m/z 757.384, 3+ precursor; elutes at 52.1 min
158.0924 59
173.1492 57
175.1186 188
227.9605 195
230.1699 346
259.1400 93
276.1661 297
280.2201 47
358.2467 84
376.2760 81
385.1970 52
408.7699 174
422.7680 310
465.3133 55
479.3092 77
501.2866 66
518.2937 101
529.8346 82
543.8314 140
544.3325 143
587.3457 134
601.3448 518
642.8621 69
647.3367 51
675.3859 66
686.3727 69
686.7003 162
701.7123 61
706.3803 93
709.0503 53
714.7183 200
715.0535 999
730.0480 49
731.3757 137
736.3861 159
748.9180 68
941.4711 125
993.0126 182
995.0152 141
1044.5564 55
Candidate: [TMT6plex]-K[TMT6plex]QELEDM[Oxidation]M[Oxidation]QELETR, near certain, 99%
Modifications: a TMT 6/10/11-plex tag on the N-terminus, a TMT 6/10/11-plex tag on K1, oxidation on M7 and oxidation on M8 | Calculated monoisotopic mass: 2269.1336 Da | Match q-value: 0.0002 | Order not shown by the fragments: K1-Q2, M7-Q9, L11-E12
Ion assignments: y1 = 175.1186; y2 = 276.1661; y4 = 518.2937; y5 = 647.3367; b2++ = 358.2467; b3++ = 422.7680; b4++ = 479.3092; b5++ = 543.8314; b6++ = 601.3448; y1-NH3 = 158.0924; y2-NH3 = 259.1400; intact tag = 230.1699; b5++ 13C = 544.3325

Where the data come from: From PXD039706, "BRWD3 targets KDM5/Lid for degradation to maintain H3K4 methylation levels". The origin of the sample is Drosophila melanogaster. Experimental condition: material: embryos; time: 18-24 h after egg laying; extract: anti-HA immunoprecipitation; mixed conditions: BRWD3-HA IP and Oregon-R control IP, 3 replicates each. Peptides were generated by digestion with trypsin. Setup: Orbitrap Fusion, HCD.